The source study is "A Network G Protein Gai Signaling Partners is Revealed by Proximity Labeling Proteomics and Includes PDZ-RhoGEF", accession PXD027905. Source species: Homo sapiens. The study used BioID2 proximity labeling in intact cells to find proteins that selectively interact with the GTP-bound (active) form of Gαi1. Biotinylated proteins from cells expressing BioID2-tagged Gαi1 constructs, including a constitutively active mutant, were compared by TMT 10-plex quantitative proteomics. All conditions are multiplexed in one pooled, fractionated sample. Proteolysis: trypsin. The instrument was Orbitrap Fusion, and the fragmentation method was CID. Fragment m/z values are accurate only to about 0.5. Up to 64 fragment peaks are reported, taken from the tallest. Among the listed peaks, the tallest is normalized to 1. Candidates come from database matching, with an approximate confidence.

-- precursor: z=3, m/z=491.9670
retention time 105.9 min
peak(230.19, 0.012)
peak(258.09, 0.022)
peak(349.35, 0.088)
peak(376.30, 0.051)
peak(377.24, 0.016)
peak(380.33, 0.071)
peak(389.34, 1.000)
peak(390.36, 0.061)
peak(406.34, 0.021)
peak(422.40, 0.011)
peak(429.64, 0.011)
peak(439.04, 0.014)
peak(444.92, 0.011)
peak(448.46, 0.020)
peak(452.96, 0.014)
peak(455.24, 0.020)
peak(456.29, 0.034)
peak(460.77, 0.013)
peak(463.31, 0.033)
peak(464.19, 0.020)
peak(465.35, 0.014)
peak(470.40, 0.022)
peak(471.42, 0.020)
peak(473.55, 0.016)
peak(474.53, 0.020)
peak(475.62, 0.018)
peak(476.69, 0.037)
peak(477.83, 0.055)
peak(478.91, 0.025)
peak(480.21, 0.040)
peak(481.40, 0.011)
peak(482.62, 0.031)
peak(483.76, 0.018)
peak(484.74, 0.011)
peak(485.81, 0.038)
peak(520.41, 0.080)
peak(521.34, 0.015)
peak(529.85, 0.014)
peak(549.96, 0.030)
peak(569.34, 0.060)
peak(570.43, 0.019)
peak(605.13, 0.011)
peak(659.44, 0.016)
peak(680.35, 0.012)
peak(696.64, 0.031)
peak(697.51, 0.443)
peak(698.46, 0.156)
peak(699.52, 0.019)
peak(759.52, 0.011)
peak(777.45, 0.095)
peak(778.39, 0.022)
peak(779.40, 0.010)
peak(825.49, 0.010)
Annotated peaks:
376.30,y1 +K(+229.16)
463.31,y2 +S
520.41,y3 +G
777.45,y5 +PC(+57.02)
389.34,y5^2
456.29,b2 +(+229.16)-II
569.34,b3 +L
697.51,b4 +Q
349.35,b4^2
477.83,b6^2 +PC(+57.02)
549.96,b8^2 +GS
380.33,y5-H2O^2
377.24,y1 13C
521.34,y3 13C
570.43,b3 13C
698.46,b4 13C
778.39,y5 13C
Peptide matches:
- (+229.16)-IILQPC(+57.02)GSK(+229.16) [0.99]
Molecular formula: C60[13C]8H118N14[15N]2O17S; Calculated monoisotopic mass: 1472.8791 Da; Precursor mass error: +0.1 ppm; Bond coverage: 6 of 8; From protein: Corneodesmosin (CDSN, Q15517); Organism: Homo sapiens; Observed mass: 1472.879 Da